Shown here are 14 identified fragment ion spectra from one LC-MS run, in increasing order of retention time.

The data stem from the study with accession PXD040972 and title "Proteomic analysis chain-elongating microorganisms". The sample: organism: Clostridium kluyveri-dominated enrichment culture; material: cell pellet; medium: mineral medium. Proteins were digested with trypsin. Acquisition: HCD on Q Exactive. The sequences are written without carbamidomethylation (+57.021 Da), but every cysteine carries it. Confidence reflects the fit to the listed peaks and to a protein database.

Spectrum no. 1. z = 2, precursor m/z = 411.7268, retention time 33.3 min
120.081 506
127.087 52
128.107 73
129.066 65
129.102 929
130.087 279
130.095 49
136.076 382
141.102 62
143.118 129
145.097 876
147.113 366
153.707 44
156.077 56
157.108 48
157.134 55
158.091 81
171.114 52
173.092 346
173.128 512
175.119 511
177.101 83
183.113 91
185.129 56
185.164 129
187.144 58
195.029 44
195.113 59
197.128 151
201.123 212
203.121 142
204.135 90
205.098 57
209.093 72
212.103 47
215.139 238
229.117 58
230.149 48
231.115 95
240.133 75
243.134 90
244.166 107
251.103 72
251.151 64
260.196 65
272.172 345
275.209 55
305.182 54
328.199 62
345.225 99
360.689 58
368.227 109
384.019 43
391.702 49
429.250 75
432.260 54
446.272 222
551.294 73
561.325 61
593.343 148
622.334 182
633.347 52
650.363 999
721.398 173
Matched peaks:
- 650.36: y6
- 145.10: a2
- 175.12: y1
- 120.08: immonium F
- 173.09: b2
- 446.27: y4
- 721.40: y7
- 593.34: y5
- 345.23: y3
- 158.09: y1-17
- 429.25: y4-17
- 328.20: y3-17
- 157.11: y1-18
- 212.10: b3-18
Leading candidate: TAGFTGLR (confidence 0.99)
Monoisotopic mass: 821.4396 Da | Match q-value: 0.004

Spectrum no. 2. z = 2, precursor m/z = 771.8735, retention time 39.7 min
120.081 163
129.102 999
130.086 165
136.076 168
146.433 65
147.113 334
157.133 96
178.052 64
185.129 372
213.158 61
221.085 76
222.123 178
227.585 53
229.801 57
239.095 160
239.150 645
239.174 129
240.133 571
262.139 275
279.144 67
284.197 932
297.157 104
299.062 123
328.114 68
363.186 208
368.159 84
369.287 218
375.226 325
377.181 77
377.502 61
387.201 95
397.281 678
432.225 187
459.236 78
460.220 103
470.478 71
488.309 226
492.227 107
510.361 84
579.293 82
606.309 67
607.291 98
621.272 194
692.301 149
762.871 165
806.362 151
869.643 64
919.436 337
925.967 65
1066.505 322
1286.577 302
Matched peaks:
- 129.10: y1-18
- 239.15: b2-18
- 240.13: b2-17
- 919.44: y8
- 147.11: y1
- 1066.51: y9
- 1286.58: y11
- 363.19: y3
- 621.27: y5
- 136.08: immonium Y
- 762.87: precursor-18^2
- 130.09: y1-17
- 120.08: immonium F
- 806.36: y7
- 692.30: y6
- 492.23: y4
- 297.16: b3-17
- 460.22: y8^2
- 607.29: b5-17
- 368.16: internal-GYF
- 459.24: b4-18
- 606.31: b5-18
Leading candidate: QKGYFLNAEESEK (confidence 0.99)
Monoisotopic mass: 1541.7362 Da | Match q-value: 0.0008

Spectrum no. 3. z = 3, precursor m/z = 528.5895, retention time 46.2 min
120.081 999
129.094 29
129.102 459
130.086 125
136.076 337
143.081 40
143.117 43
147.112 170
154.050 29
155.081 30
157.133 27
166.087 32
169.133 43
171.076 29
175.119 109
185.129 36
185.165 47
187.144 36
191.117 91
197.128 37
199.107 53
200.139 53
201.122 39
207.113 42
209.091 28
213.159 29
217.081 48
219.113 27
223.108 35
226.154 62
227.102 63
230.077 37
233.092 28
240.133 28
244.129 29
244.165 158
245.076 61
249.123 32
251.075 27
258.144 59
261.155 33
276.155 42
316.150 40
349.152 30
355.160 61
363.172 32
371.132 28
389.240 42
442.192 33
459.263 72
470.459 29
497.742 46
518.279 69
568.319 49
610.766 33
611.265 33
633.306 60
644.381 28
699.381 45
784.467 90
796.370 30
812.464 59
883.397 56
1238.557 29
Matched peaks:
- 120.08: immonium F
- 129.10: y1-18
- 136.08: immonium Y
- 147.11: y1
- 130.09: y1-17
- 191.12: a2
- 518.28: y4
- 227.10: internal-PE
- 226.15: internal-KP
- 355.16: internal-PEQ
- 245.08: internal-DE
- 633.31: y5
- 258.14: y2-18
- 883.40: y7
- 200.14: internal-AK
- 199.11: internal-PE-28
- 217.08: internal-DE-28
- 389.24: y3
- 276.16: y2
- 442.19: internal-PEQS
- 611.27: y10-17^2 M+1
- 610.77: y10-17^2
- 796.37: y6
- 209.09: internal-PE-18
- 219.11: b2
Leading candidate: FAKPEQSYDELEK (confidence 0.99)
Monoisotopic mass: 1582.7515 Da | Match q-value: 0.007

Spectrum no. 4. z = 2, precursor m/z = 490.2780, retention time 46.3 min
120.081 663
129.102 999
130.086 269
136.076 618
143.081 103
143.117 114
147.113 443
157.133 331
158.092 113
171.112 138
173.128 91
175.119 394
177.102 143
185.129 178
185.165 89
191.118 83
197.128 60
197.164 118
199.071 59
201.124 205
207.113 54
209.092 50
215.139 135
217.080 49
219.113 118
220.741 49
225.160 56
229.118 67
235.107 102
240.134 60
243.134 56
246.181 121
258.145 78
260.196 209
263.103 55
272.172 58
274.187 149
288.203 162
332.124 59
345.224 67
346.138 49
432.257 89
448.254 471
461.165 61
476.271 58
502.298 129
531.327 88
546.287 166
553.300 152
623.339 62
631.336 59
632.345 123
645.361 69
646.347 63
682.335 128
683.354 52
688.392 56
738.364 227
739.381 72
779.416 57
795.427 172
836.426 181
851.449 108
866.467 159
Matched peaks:
- 129.10: y1-18
- 120.08: immonium F
- 147.11: y1
- 130.09: y1-17
- 738.36: y6
- 260.20: y2
- 851.45: y7
- 623.34: y5
- 476.27: y4
- 225.16: b2-17
Leading candidate: KIDFSELK (confidence 0.99)
Monoisotopic mass: 978.5386 Da | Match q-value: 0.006

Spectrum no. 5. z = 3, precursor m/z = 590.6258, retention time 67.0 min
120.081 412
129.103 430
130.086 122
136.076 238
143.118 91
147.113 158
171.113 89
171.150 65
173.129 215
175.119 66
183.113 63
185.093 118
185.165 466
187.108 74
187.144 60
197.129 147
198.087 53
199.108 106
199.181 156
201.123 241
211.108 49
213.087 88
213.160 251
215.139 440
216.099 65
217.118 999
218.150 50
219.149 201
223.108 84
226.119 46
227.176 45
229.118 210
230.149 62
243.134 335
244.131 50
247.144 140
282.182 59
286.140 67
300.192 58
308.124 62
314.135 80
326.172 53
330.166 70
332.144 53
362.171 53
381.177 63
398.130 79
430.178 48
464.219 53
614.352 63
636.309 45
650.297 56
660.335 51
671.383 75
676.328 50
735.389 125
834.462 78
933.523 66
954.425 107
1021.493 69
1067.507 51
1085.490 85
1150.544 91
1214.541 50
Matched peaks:
- 215.14: a2
- 129.10: y1-18
- 120.08: immonium F
- 243.13: b2
- 147.11: y1
- 130.09: y1-17
- 1150.54: y10-64
- 1085.49: y9
- 1021.49: y9-64
- 381.18: y3
- 230.15: y2-64
- 1214.54: y10
Leading candidate: LEITVEADKFNESM(ox)K (confidence 0.90)
Monoisotopic mass: 1768.8553 Da | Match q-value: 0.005

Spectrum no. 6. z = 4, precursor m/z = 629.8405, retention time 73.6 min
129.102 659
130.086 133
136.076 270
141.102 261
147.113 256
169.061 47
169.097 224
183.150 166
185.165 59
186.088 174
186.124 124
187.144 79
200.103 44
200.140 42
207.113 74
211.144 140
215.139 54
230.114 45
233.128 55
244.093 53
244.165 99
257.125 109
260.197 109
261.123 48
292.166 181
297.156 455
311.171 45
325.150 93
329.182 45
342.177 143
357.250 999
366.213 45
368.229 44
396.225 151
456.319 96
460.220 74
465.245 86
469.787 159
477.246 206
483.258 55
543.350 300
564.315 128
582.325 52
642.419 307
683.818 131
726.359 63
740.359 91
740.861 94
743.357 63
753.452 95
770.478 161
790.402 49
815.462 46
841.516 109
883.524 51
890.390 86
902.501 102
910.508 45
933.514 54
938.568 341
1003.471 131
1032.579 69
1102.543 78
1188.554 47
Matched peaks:
- 357.25: y3
- 129.10: y1-18
- 297.16: internal-PAQ
- 938.57: y9
- 642.42: y6
- 543.35: y5
- 136.08: immonium Y
- 141.10: internal-PA-28
- 147.11: y1
- 169.10: internal-PA
- 477.25: b4
- 292.17: b2
- 186.09: internal-GQ
- 183.15: internal-PL-28
- 770.48: y7
- 469.79: y9^2
- 396.23: internal-VPAQ
- 211.14: internal-PL
- 130.09: y1-17
- 683.82: b11^2
- 186.12: internal-KG
- 260.20: y2
- 841.52: y8
- 456.32: y4
- 753.45: y7-17
- 740.86: b12^2 M+1
- 740.36: b12^2
- 460.22: b4-17
- 233.13: internal-PY-28
- 483.26: internal-PAQVS
- 244.09: internal-EN
- 582.33: internal-PAQVSV
- 261.12: internal-PY
- 200.10: internal-AQ
Leading candidate: YKGQPYKENEELVPAQVSVPLK (confidence 0.99)
Monoisotopic mass: 2515.3322 Da | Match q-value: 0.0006

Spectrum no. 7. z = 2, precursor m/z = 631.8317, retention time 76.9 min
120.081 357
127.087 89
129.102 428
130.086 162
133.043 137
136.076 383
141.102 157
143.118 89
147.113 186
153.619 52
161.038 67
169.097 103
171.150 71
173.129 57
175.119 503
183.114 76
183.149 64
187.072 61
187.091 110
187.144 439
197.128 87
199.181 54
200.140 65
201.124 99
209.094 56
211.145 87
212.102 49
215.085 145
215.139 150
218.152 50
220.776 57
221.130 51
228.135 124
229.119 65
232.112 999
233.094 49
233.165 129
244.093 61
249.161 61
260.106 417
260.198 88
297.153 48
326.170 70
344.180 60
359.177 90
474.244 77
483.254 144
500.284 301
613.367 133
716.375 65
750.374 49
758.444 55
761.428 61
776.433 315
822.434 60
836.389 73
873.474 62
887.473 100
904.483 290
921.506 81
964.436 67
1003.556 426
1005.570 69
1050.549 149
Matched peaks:
- 232.11: a2
- 175.12: y1
- 1003.56: y8
- 260.11: b2
- 136.08: immonium Y
- 776.43: y6
- 500.28: y4
- 904.48: y7
- 483.25: y4-17
- 133.04: a1
- 613.37: y5
- 228.14: internal-VQ
- 887.47: y7-17
- 201.12: internal-LD-28
- 359.18: b3
- 211.15: internal-IP
- 326.17: internal-PLD
- 200.14: internal-VQ-28
- 229.12: internal-LD
- 183.15: internal-IP-28
Leading candidate: CVVQYIPLDR (confidence 0.99)
Monoisotopic mass: 1261.6489 Da | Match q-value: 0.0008

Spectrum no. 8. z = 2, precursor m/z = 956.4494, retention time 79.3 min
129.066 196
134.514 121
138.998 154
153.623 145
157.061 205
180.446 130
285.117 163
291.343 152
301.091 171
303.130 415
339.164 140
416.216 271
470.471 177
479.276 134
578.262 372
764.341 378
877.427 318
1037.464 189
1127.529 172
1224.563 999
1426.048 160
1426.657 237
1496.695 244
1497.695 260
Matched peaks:
- 1224.56: y10
- 303.13: b3
- 764.34: y6
- 578.26: y5
- 877.43: y7
- 416.22: b4
- 1497.70: y13 M+1
- 1496.70: y13
- 157.06: b2-18
- 1127.53: y9
- 285.12: b3-18
Leading candidate: SSQIASNPSYIWCSSPK (confidence 0.90)
Monoisotopic mass: 1910.8833 Da | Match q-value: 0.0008

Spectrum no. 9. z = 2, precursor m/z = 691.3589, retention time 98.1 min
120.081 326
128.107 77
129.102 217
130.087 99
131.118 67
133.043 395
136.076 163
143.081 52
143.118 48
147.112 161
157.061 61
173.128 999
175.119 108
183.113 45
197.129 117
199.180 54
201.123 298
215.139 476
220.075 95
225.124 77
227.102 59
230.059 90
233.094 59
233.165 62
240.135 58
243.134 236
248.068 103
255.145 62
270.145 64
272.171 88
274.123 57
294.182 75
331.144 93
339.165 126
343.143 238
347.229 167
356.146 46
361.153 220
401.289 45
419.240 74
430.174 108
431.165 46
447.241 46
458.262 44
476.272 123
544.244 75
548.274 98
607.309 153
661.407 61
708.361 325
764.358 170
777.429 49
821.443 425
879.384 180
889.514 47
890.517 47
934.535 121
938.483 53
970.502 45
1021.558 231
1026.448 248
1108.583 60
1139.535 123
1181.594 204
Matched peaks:
- 173.13: a2
- 215.14: internal-IT
- 821.44: y7
- 133.04: immonium C(cam)
- 708.36: y6
- 201.12: b2
- 343.14: b3-18
- 1021.56: y9
- 361.15: b3
- 129.10: y1-18
- 1181.59: y10
- 347.23: y3
- 147.11: y1
- 607.31: y5
- 476.27: y4
- 934.54: y8
- 197.13: internal-IT-18
- 430.17: b4-18
- 248.07: internal-CS
- 130.09: y1-17
- 220.08: internal-CS-28
- 230.06: internal-CS-18
- 233.09: internal-TM
- 274.12: internal-IC
- 183.11: b2-18
- 458.26: y4-18
Leading candidate: SICSIITMESLK (confidence 0.99)
Monoisotopic mass: 1380.6993 Da | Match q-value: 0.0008
Likely also present: EIIFDTDEFPR, charge 2, m/z 691.34; its peaks: y1 175.12, b2 243.13, y2 272.17, y3 419.24, y6 764.36, y7 879.38, y8 1026.45, y9 1139.54

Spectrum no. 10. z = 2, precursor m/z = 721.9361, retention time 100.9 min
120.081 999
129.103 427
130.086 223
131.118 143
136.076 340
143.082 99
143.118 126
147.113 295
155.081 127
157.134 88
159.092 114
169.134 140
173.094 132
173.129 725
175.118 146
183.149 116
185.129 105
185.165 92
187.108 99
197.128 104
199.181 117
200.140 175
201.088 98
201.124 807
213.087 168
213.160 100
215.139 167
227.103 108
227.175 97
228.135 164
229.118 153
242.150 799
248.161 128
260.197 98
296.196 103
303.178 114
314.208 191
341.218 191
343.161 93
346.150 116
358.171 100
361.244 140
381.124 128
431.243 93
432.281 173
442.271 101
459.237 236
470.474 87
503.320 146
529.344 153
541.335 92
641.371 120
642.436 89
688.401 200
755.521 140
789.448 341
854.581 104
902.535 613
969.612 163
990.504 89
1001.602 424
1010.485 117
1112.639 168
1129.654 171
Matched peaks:
- 201.12: b2
- 173.13: a2
- 902.54: y9
- 129.10: y1-18
- 1001.60: y10
- 789.45: y8
- 147.11: y1
- 130.09: y1-17
- 688.40: y7
- 341.22: internal-IQV
- 314.21: b3
- 432.28: y4
- 1129.65: y11
- 1112.64: y11-17
- 503.32: y5
- 361.24: y3
- 248.16: y2
- 296.20: b3-18
- 442.27: b4
- 358.17: internal-TGQA
- 541.34: b5
Leading candidate: SIIQVITGQAALTK (confidence 0.90)
Monoisotopic mass: 1441.8504 Da | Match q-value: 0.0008

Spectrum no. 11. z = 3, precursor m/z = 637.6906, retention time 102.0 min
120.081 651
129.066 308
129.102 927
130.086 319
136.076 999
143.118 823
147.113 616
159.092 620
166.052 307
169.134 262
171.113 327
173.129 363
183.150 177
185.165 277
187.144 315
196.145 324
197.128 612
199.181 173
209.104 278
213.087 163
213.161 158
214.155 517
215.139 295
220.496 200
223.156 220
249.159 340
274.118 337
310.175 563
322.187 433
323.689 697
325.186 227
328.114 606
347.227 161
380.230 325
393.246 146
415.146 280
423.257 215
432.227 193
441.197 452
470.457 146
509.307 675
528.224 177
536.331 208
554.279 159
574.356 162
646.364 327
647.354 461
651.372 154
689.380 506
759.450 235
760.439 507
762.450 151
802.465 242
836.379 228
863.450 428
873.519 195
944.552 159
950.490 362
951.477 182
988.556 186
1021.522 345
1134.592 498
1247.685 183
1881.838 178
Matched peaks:
- 136.08: immonium Y
- 129.10: y1-18
- 323.69: b6-18^2
- 509.31: b5-18
- 147.11: y1
- 197.13: internal-IT-18
- 328.11: internal-PDD
- 310.18: y2
- 214.16: a2
- 760.44: b7-17
- 1134.59: y10
- 647.35: b6-17
- 441.20: internal-PDDI
- 322.19: internal-IAH
- 863.45: y7
- 950.49: y8
- 1021.52: y9
- 646.36: b6-18
- 380.23: b7-18^2
- 130.09: y1-17
- 187.14: internal-IT-28
- 215.14: internal-IT
- 415.15: internal-SPDD
- 209.10: internal-AH
- 759.45: b7-18
- 325.19: b3-18
- 423.26: y3
- 873.52: b8-17
- 432.23: y7^2
- 1247.69: y11
- 213.09: internal-PD
- 554.28: internal-PDDII
- 944.55: b9-17
- 651.37: y5
Leading candidate: QITIAHIIASPDDIIYK (confidence 0.99)
Monoisotopic mass: 1910.0513 Da | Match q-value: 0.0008

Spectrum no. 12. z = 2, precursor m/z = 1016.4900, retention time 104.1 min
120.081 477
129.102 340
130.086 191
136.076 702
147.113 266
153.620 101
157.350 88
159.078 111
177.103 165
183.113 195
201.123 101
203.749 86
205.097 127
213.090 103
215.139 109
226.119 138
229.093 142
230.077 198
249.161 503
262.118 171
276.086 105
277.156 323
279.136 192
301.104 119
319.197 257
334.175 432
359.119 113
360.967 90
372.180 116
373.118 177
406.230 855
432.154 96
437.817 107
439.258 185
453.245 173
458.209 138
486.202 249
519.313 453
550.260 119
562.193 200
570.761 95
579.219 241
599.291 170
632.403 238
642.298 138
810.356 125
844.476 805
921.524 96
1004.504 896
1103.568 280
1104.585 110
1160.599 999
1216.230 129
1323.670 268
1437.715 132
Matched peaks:
- 1160.60: y11
- 1004.50: y9
- 406.23: y4
- 844.48: y8
- 136.08: immonium Y
- 249.16: a2
- 120.08: immonium F
- 519.31: y5
- 334.18: b3
- 129.10: y1-18
- 277.16: b2
- 1103.57: y10
- 1323.67: y12
- 147.11: y1
- 319.20: y3
- 486.20: internal-CPDI
- 632.40: y6
- 130.09: y1-17
- 439.26: internal-PDII
- 373.12: internal-CPD
- 262.12: internal-FN
- 177.10: internal-GF-28
- 229.09: internal-NN
- 1437.72: y13
- 205.10: internal-GF
- 201.12: y2-17
Leading candidate: IYGFNNYGVCPDIISTAK (confidence 0.90)
Monoisotopic mass: 2030.9772 Da | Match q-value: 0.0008

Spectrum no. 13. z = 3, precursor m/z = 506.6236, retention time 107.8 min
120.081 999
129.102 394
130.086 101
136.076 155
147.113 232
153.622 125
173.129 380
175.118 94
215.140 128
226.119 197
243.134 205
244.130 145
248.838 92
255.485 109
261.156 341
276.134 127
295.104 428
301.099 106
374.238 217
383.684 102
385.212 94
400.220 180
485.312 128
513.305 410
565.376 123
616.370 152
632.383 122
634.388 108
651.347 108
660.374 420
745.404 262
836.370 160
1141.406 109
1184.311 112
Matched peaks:
- 120.08: immonium F
- 660.37: b6
- 513.31: b5
- 129.10: y1-18
- 261.16: y2
- 745.40: y6
- 147.11: y1
- 374.24: y3
- 243.13: internal-LE
- 400.22: b4
- 616.37: y5
- 244.13: y2-17
- 485.31: a5
- 215.14: internal-LE-28
- 130.09: y1-17
Leading candidate: KGDVIFLEELLNK (confidence 0.99)
Monoisotopic mass: 1516.8501 Da | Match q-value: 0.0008

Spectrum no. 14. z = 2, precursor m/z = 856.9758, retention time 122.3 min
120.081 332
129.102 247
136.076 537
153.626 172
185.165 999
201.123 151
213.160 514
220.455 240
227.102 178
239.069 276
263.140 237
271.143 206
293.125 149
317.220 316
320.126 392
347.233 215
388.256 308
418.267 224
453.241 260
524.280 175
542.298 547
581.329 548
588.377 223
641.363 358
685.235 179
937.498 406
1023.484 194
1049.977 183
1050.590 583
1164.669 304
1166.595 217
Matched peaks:
- 185.17: a2
- 1050.59: y9
- 581.33: y5
- 136.08: immonium Y
- 213.16: b2
- 937.50: y8
- 129.10: y1-18
- 418.27: y4
- 347.23: y3
- 201.12: internal-IS
Leading candidate: VISSYIIDQIYASLK (confidence 0.90)
Monoisotopic mass: 1711.9396 Da | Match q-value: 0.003